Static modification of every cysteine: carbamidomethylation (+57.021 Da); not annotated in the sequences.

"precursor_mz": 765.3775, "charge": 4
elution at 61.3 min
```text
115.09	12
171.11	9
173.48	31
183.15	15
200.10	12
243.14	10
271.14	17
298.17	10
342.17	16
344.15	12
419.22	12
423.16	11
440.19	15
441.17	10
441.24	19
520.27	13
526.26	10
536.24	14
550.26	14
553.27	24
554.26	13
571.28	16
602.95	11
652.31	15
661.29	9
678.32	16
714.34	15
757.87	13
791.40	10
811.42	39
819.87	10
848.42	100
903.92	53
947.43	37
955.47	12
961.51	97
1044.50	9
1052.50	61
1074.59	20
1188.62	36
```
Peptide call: AAGAAVASDLQPLSPAAQDSHGHAEVSPFEK 0.90
PTMs: none; Monoisotopic mass: 3057.4792 Da; Error: +0.6 ppm; Explained intensity: 35%; Backbone bonds with an ion: 10 of 30; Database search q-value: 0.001; Source protein: NADH dehydrogenase [ubiquinone] 1 beta subcomplex subunit 11, mitochondrial (H4Q32_007533, A0ABQ8MGS5); Taxon: Labeo rohita; Observed mass: 3057.481 Da; Cleavage: one end was not made by the enzyme
Identified fragments: 520.27 y4, 819.87 y15(2+), 903.92 y17(2+), 602.95 y17(3+), 947.43 y18(2+), 1052.50 y20(2+), 200.10 b3, 271.14 b4, 342.17 b5, 441.24 b6, 714.34 b9, 955.47 b11, 115.09 a2, 243.14 a4, 298.17 int PLS

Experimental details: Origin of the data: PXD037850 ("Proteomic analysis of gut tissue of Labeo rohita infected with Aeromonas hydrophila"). The sample was obtained from Labeo rohita. Recorded for this sample: material: intestine tissue; treatment: vehicle (PBS injection); time: 48 hours post infection. Enzymatic digestion was performed using trypsin. Fragment spectra were generated by HCD and measured on Orbitrap Fusion.